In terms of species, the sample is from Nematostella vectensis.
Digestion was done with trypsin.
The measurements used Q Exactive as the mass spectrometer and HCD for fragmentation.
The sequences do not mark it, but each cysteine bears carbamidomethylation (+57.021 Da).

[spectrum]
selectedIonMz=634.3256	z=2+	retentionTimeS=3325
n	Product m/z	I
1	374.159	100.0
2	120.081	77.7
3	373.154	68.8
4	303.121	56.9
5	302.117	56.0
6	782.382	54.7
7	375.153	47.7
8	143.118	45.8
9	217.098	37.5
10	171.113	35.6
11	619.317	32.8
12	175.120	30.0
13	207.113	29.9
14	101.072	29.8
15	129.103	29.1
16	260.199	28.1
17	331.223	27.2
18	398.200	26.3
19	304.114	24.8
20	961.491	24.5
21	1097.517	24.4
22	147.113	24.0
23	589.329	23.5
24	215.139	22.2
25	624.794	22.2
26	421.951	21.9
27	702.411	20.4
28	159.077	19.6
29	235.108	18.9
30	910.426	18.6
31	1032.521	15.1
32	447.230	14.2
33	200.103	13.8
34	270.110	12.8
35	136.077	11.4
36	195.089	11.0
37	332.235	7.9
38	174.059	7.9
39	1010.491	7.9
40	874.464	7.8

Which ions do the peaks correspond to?
175.120: y1+; 447.230: y5+; 619.317: y7+; 782.382: y8+; 1010.491: y10+; 1097.517: y11+; 171.113: b2+; 143.118: a2+; 200.103: int. AAG; 136.077: imm Y

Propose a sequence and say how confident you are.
{"AVSDIYTAAGGSR": "99%"}

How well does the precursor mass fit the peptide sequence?
The deviation from the calculated m/z of 634.3175 is +12.8 ppm.

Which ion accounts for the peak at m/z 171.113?
The peak at m/z 171.113 comes from b2+, that is, the first 2 residues (AV), charge 1+.

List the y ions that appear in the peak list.
y1, y5, y7, y8, y10 and y11.

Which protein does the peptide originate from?
Uncharacterized protein (NEMVEDRAFT_v1g207976, A7S7G8), residues 461 to 473.